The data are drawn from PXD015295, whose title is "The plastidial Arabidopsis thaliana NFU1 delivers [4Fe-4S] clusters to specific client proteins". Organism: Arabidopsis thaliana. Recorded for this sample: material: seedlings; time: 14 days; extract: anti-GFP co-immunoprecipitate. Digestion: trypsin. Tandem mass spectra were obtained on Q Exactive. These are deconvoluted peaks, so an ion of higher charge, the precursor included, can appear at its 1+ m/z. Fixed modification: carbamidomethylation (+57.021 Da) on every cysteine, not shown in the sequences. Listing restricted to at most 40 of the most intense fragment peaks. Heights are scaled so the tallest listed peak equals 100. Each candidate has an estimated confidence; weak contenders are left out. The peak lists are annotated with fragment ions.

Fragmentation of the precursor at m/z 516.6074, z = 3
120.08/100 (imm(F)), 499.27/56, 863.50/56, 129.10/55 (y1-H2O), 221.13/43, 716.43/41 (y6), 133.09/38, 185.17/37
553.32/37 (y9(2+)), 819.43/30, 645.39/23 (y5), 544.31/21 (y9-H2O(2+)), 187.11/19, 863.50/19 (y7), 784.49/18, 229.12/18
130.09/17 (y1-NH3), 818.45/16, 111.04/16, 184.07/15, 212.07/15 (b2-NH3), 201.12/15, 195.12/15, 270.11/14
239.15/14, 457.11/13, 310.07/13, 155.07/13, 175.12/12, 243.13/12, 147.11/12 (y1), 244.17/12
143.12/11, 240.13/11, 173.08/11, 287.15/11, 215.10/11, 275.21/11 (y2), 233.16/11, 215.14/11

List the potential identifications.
{"NNDVELFAELQKK": "confident, 99%"}